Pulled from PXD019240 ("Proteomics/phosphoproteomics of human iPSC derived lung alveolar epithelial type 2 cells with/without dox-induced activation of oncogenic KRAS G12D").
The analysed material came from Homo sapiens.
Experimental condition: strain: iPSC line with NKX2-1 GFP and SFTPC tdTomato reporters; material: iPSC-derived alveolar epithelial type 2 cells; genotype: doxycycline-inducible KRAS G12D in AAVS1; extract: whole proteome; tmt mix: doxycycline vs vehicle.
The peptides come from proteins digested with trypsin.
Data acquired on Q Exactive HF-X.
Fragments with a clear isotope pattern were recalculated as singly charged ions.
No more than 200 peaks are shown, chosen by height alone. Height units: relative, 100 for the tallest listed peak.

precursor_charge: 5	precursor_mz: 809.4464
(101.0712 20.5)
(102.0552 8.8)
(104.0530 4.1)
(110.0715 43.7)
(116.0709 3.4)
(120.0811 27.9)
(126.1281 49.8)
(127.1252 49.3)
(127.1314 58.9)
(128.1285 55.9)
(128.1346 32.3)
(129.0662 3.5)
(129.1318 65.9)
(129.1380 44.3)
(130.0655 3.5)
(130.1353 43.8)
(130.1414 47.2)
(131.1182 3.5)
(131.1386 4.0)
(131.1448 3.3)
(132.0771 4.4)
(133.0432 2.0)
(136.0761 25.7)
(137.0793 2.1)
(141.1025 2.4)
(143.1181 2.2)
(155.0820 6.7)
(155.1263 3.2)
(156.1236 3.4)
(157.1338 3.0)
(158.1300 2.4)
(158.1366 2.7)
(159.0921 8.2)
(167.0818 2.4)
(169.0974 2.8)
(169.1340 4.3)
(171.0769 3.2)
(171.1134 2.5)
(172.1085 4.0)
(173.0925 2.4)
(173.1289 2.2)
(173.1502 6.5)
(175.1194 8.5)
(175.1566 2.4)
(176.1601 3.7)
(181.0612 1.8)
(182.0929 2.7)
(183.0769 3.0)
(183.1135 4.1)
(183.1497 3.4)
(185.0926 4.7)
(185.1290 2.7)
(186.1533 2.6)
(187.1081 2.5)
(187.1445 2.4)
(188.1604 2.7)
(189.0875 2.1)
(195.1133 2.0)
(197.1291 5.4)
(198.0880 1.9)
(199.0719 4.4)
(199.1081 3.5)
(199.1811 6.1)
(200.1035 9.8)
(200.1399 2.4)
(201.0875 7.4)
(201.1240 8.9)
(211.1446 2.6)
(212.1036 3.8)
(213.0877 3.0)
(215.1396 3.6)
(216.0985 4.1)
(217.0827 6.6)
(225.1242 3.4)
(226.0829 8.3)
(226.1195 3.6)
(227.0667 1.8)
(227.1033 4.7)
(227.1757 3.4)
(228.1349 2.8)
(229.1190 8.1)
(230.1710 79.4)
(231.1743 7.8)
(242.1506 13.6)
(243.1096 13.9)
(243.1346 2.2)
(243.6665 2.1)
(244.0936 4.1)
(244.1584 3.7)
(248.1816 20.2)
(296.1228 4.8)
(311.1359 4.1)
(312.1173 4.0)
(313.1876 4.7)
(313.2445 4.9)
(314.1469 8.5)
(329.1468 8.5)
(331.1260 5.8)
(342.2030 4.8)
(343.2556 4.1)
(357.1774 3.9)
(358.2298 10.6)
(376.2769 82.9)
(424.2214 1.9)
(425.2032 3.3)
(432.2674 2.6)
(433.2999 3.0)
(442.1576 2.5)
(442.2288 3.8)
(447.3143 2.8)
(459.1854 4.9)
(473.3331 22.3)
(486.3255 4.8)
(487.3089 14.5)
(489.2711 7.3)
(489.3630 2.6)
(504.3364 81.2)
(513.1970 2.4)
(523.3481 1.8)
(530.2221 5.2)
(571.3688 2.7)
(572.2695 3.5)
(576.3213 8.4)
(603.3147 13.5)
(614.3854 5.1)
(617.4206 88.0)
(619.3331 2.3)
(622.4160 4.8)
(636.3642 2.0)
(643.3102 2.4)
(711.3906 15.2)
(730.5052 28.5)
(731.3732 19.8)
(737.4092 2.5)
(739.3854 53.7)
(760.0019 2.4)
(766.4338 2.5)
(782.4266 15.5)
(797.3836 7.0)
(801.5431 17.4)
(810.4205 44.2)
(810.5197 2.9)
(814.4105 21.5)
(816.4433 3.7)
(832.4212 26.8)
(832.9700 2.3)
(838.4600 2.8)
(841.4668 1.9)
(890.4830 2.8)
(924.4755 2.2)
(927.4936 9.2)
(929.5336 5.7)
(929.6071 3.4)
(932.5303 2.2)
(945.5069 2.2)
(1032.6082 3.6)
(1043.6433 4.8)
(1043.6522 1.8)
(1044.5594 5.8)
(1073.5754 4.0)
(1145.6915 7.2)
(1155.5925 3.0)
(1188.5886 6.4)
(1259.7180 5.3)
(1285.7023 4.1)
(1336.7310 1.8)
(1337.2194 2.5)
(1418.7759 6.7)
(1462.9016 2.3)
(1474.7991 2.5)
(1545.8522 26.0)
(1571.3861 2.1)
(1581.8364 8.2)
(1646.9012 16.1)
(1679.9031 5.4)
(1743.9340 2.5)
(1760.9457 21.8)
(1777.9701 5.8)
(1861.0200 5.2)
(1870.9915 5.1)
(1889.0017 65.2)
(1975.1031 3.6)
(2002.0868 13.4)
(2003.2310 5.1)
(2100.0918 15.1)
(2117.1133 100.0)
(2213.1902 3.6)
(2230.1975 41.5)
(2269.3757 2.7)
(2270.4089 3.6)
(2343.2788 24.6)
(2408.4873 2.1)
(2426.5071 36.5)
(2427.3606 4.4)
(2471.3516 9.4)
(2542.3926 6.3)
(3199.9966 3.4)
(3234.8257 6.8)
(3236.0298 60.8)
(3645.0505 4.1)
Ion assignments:
| m/z | ion |
|---|---|
| 101.07 | immonium Q |
| 102.06 | immonium E |
| 104.05 | immonium M |
| 126.13 | reporter |
| 127.13 | reporter |
| 127.13 | reporter |
| 128.13 | reporter |
| 128.13 | reporter |
| 129.13 | reporter |
| 129.14 | reporter |
| 130.14 | reporter |
| 130.14 | reporter |
| 131.14 | reporter |
| 131.14 | reporter |
| 157.13 | AI-CO internal |
| 172.11 | QA-CO internal |
| 173.09 | AE-CO internal |
| 173.13 | IS-CO internal |
| 183.08 | AE-H2O internal |
| 183.11 | IS-H2O internal |
| 185.13 | AI internal |
| 187.14 | TL-CO internal |
| 189.09 | SE-CO internal |
| 197.13 | TL-H2O internal |
| 198.09 | TN-H2O internal |
| 199.07 | SE-H2O internal |
| 199.18 | LL-CO internal |
| 200.10 | QA internal |
| 201.09 | AE internal |
| 201.12 | IS internal |
| 215.14 | TL internal |
| 216.10 | TN internal |
| 217.08 | SE internal |
| 225.12 | EI-H2O internal |
| 227.18 | LL internal |
| 229.12 | ID internal |
| 230.17 | whole tag |
| 231.17 | whole tag isotope |
| 242.15 | LQ internal |
| 243.11 | NQ internal |
| 243.13 | EI internal |
| 244.09 | QD internal |
| 244.16 | y2-NH3^2+ |
| 311.14 | QAE-H2O internal |
| 313.19 | LQA internal |
| 314.15 | NQA internal |
| 329.15 | QAE internal |
| 331.13 | SEN internal |
| 342.20 | IDL internal |
| 357.18 | LQD internal |
| 358.23 | b1 |
| 376.28 | y1 |
| 442.23 | LQAE internal |
| 459.19 | SENQ internal |
| 486.33 | y2-H2O |
| 487.31 | y2-NH3 |
| 489.27 | b2 |
| 504.34 | y2 |
| 603.31 | b3 |
| 617.42 | y3 |
| 730.51 | y4 |
| 731.37 | b4 |
| 801.54 | y5 |
| 814.41 | b5-H2O |
| 832.42 | b5 |
| 927.49 | b6-H2O |
| 929.61 | y6 |
| 945.51 | b6 |
| 1043.64 | y7 |
| 1188.59 | b8 |
| 1259.72 | y9 |
| 1545.85 | b9 |
| 1646.90 | b10 |
| 1760.95 | b11 |
| 1777.97 | y27^2+ |
| 1870.99 | b12-H2O |
| 1889.00 | b12 |
| 2002.09 | b13 |
| 2100.09 | b14-NH3 |
| 2117.11 | b14 |
| 2213.19 | b15-NH3 |
| 2230.20 | b15 |
| 2343.28 | b16 |
| 2471.35 | b17 |
| 2542.39 | b18 |
Best match: (tmt)-QMNQTLQDK(tmt)TNQIDLLQAEISENQAIIQK(tmt)
Conf.: high, 99%
Modified residues: a TMT 6/10/11-plex tag on the N-terminus, a TMT 6/10/11-plex tag on K9 and a TMT 6/10/11-plex tag on K29
Chemical formula: C165[13C]12H299N44[15N]3O57S
Monoisotopic mass: 4042.1977 Da
Error: -0.5 ppm
Share of listed intensity explained: 68%
Cleavages seen: 25 of 28
From protein: Golgin subfamily B member 1 (GOLGB1, Q14789)
Location: 1096-1124
Organism: Homo sapiens
Observed mass: 4042.196 Da
Residues whose order the peaks leave open: Q7-D8, E19-I20, S21-E22